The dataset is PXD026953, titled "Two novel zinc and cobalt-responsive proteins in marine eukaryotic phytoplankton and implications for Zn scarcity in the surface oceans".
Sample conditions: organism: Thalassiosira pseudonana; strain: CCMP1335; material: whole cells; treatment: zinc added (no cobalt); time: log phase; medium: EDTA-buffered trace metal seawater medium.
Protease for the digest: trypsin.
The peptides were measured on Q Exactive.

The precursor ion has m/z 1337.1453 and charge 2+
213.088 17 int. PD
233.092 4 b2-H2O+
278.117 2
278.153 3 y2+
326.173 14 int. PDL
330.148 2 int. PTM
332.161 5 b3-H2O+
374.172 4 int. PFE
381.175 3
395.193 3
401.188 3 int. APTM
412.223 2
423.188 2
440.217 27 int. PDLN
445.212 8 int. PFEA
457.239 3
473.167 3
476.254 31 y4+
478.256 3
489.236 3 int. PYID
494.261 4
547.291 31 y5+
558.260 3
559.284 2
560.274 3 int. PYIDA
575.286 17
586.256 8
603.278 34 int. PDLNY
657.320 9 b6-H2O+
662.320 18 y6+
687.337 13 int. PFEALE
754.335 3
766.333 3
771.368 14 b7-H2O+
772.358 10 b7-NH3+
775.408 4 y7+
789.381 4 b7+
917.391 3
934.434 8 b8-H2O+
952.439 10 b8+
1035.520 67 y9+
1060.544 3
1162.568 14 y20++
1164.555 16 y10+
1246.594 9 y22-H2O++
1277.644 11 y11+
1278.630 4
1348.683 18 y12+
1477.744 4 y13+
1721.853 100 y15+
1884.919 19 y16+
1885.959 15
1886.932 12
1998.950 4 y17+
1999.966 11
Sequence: YSVPDLNYPFEALEPYIDAPTMK, probability 99%
Chemical formula: C125H181N25O38S | Precursor mass error: +1.5 ppm | Bond coverage: 14 of 22 | From protein: Superoxide dismutase (THAPSDRAFT_32874, B8BXP6) | Position in protein: 29-51 | Observed mass: 2672.276 Da | Order taken from the database: Y1-V3, P4-L6, P9-F10, P15-Y16, P20-T21, M22-K23